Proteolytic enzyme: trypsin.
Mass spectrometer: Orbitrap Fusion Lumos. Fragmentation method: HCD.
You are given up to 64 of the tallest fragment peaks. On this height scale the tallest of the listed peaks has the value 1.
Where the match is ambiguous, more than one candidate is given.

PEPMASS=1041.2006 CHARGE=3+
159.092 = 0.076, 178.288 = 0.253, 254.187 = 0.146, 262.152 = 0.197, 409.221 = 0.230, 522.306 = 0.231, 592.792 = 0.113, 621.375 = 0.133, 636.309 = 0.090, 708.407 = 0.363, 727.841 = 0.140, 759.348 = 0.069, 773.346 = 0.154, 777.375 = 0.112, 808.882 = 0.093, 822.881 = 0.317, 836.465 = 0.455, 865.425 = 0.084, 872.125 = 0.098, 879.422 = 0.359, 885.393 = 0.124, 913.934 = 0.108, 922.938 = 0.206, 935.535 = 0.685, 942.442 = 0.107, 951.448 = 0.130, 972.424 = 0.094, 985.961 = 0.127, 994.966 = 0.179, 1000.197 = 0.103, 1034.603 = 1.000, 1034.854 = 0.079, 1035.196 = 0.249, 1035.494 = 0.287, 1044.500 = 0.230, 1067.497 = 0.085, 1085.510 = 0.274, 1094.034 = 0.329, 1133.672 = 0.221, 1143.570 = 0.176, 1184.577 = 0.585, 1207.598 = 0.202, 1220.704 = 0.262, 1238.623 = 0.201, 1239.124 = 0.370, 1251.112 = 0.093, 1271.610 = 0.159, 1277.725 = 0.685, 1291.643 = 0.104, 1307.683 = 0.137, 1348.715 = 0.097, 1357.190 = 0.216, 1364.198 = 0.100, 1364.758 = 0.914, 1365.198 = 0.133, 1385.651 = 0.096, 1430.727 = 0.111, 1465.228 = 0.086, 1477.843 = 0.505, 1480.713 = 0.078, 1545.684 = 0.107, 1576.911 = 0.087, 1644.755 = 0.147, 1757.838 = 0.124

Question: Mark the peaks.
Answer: 262.152: y2, 409.221: y3, 522.306: y4, 621.375: y5, 708.407: y6, 836.465: y7, 935.535: y8, 1034.603: y9, 1133.672: y10, 1220.704: y11, 1277.725: y12, 1364.758: y13, 1477.843: y14, 1576.911: y15, 1348.715: y26^2, 885.393: b9, 972.424: b10, 1085.510: b11, 1184.577: b12, 592.792: b12^2, 1271.610: b13, 636.309: b13^2, 1385.651: b15, 1545.684: b16, 773.346: b16^2, 1644.755: b17, 822.881: b17^2, 1757.838: b18, 879.422: b18^2, 922.938: b19^2, 951.448: b20^2, 994.966: b21^2, 1044.500: b22^2, 1094.034: b23^2, 1143.570: b24^2, 1207.598: b25^2, 1251.112: b26^2, 1357.190: b28^2, 1430.727: b29^2, 1067.497: b11-H2O, 913.934: b19-H2O^2, 942.442: b20-H2O^2, 985.961: b21-H2O^2, 1035.494: b22-H2O^2, 1291.643: b27-H2O^2, 1465.228: b30-H2O^2, 1035.196: precursor-H2O^3

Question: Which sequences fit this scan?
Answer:
* SGSHGMTLNSLVSGGC(+57.02)VISGSVVVQSVLFSR (99%)

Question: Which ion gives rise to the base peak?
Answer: You are looking at y9 at m/z 1034.603, which corresponds to the last 9 residues (VVQSVLFSR), charge 1+.